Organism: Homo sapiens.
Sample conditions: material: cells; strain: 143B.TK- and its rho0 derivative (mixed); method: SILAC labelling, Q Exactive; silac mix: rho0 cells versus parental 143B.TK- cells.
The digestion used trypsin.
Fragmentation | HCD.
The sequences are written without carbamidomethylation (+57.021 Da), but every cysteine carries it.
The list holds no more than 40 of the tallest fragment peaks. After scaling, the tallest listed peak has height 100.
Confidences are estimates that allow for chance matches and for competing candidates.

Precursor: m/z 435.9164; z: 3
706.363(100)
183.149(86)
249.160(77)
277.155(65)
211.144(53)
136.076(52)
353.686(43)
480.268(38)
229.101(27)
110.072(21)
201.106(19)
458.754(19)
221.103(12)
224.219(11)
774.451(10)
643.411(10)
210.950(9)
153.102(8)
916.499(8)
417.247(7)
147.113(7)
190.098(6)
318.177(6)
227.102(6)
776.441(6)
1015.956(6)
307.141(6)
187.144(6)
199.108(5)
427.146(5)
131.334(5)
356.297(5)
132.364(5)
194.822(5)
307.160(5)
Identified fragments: imm. Y at 136.076, y1 at 147.113, LP-CO internal at 183.149, LP internal at 211.144, a2 at 249.160, b2 at 277.155, y2 at 307.141, y5 2+ at 353.686, y7 2+ at 458.754, y5 at 706.363, y7 at 916.499
Proposed sequence: IYLLPDRKCK
Estimated confidence: possible
Also possible: IYIPLPEPHAR, unlikely
The evidence is split between these peptides.
Observed mass: 1304.727 Da